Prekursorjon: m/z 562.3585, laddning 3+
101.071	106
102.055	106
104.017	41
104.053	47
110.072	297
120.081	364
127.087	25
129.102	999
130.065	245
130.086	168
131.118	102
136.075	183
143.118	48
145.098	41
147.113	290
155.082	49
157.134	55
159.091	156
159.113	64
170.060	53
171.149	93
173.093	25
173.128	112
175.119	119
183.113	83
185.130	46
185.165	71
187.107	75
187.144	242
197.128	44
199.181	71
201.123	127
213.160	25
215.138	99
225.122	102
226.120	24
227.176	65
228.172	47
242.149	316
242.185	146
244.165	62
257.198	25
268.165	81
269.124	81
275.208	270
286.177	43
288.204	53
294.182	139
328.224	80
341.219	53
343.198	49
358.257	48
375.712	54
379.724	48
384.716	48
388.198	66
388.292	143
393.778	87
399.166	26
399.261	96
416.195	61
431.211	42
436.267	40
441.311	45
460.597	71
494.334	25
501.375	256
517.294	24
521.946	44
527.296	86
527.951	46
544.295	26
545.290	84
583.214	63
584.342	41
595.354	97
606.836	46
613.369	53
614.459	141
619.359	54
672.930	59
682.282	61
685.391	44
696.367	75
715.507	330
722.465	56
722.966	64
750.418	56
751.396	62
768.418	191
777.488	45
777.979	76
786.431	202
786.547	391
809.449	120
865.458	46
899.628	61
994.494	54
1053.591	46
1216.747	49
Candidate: IQVKDTTIATILLKK - high
Molecular formula: C77H141N19O22
Calculated mass: 1684.0499 Da
Intensity explained: 51%
Backbone bonds with an ion: 13 of 14
Protein: A-kinase anchor protein 3 (AKAP3, O75969)
Location: 306-320
Protein's organism: Homo sapiens
Peak identities:
147.113: y1
275.208: y2
388.292: y3
501.375: y4
614.459: y5
715.507: y6
358.257: y6^2
786.547: y7
393.778: y7^2
899.628: y8
1216.747: y11
672.930: y12^2
722.465: y13^2
242.149: b2
341.219: b3
584.342: b5
685.391: b6
343.198: b6^2
786.431: b7
129.102: y1-H2O
130.086: y1-NH3
257.198: y2-H2O
441.311: y8-H2O^2
777.488: y14-H2O^2
777.979: y14-NH3^2
225.122: b2-NH3
768.418: b7-H2O
384.716: b7-H2O^2
1053.591: b10-H2O
527.296: b10-H2O^2
268.165: internal TIA-H2O
286.177: internal TIA
328.224: internal TIL
399.261: internal IATI
431.211: internal DTTI
101.071: Q immonium
722.966: y13^2 iso1

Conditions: Source species: Homo sapiens. Experimental condition: material: ejaculated spermatozoa. Digestion was done with trypsin. For these spectra the fragmentation method was HCD.